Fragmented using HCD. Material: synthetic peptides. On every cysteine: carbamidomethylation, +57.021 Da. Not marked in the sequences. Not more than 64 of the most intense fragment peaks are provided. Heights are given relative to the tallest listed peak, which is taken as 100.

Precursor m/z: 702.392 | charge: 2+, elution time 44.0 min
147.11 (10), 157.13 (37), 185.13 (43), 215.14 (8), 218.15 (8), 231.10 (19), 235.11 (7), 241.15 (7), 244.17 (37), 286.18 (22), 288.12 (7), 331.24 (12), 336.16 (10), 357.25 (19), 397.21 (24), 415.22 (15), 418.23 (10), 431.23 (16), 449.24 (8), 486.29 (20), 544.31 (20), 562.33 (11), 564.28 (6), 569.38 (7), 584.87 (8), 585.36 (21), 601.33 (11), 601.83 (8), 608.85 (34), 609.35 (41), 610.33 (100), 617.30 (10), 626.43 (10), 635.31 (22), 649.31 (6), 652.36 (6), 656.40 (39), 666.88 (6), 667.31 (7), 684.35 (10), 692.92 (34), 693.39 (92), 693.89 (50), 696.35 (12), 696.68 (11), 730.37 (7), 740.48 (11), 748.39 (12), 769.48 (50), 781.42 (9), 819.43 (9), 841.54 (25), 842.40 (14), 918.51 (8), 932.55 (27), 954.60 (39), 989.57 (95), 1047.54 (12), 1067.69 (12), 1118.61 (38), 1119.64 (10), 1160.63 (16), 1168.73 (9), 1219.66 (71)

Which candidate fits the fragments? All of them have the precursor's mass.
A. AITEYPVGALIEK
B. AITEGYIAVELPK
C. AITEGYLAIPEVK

B, AITEGYIAVELPK.

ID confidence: firm
Annotation: 147.11 -> y1, 244.17 -> y2, 357.25 -> y3, 486.29 -> y4, 585.36 -> y5, 656.40 -> y6, 769.48 -> y7, 932.55 -> y8, 989.57 -> y9, 1118.61 -> y10, 1219.66 -> y11, 610.33 -> y11^2, 666.88 -> y12^2, 185.13 -> b2, 286.18 -> b3, 415.22 -> b4, 635.31 -> b6, 748.39 -> b7, 819.43 -> b8, 918.51 -> b9, 1047.54 -> b10, 1160.63 -> b11, 601.33 -> y11-18^2, 601.83 -> y11-17^2, 397.21 -> b4-18, 617.30 -> b6-18, 730.37 -> b7-18, 157.13 -> a2, 693.39 -> p-18^2, 693.89 -> p-17^2, 215.14 -> IT internal, 231.10 -> TE internal, 288.12 -> TEG internal